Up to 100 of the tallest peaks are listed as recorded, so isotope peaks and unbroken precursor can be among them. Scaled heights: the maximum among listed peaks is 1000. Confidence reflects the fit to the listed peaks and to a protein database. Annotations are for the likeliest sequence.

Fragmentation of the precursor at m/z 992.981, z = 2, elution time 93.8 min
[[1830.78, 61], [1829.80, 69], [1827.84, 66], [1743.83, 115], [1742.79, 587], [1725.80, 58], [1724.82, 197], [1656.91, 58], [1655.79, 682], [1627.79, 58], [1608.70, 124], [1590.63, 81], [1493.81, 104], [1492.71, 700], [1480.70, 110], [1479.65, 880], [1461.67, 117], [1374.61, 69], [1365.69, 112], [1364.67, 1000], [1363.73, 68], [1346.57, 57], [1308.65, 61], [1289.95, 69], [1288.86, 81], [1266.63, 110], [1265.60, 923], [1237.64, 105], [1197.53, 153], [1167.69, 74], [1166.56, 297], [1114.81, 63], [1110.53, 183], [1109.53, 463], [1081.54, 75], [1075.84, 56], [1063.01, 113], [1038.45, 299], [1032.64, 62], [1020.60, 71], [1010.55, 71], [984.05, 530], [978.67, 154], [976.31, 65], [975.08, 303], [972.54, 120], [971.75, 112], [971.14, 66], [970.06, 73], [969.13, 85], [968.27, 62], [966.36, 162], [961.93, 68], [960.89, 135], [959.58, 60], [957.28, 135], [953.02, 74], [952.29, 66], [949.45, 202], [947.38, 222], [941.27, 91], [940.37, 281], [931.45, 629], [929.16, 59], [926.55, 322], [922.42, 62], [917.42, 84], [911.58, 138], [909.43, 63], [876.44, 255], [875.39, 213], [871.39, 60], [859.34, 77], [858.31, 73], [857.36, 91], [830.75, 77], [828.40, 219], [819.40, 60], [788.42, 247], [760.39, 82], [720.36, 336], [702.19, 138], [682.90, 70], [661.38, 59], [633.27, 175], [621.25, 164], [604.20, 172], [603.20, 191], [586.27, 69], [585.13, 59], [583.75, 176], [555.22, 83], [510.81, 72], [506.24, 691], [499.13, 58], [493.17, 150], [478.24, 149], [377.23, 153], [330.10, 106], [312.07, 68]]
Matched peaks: [(330.10, "y3 +SHS"), (493.17, "y4 +Y"), (621.25, "y5 +Q"), (720.36, "y6 +V"), (819.40, "y7 +V"), (876.44, "y8 +G"), (947.38, "y9 +A"), (1110.53, "y10 +Y"), (1197.53, "y11 +S"), (1479.65, "y14 +PGQ"), (1608.70, "y15 +E"), (377.23, "b1 +[TMT6plex]-F"), (506.24, "b2 +E"), (788.42, "b5 +PGQ"), (875.39, "b6 +S"), (1038.45, "b7 +Y"), (1109.53, "b8 +A"), (1166.56, "b9 +G"), (1265.60, "b10 +V"), (1364.67, "b11 +V"), (1492.71, "b12 +Q"), (1655.79, "b13 +Y"), (1742.79, "b14 +S"), (312.07, "y3-18"), (702.19, "y6-18"), (859.34, "y8-17"), (1308.65, "y12-17"), (1461.67, "y14-18"), (1590.63, "y15-18"), (586.27, "b3-17"), (857.36, "b6-18"), (1020.60, "b7-18"), (1346.57, "b11-18"), (1724.82, "b14-18"), (478.24, "a2"), (760.39, "a5"), (1010.55, "a7"), (1081.54, "a8"), (1237.64, "a10"), (1627.79, "a13"), (603.20, "b3 or y5-18"), (984.05, "precursor-18^2"), (1167.69, "b9 M+1"), (1266.63, "b10 M+1"), (1365.69, "b11 M+1"), (1480.70, "y14 M+1"), (1493.81, "b12 M+1"), (1656.91, "b13 M+1"), (1743.83, "b14 M+1")]
Best candidate: [TMT6plex]-FEPGQSYAGVVQYSHS
Est. probability: 99%
Calculated mass: 1983.9529 Da | Intensity explained: 67% | Bond coverage: 12 of 15 | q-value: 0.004 | Peptide ends: one end was not made by the enzyme | Residues whose order the peaks leave open: P3-Q5, H15-S16

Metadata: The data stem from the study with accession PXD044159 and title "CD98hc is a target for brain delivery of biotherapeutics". organism=Homo sapiens. Enzyme used for proteolysis: trypsin. How were the spectra acquired? On Orbitrap Fusion, using CID. Fragment m/z values are accurate only to about 0.5.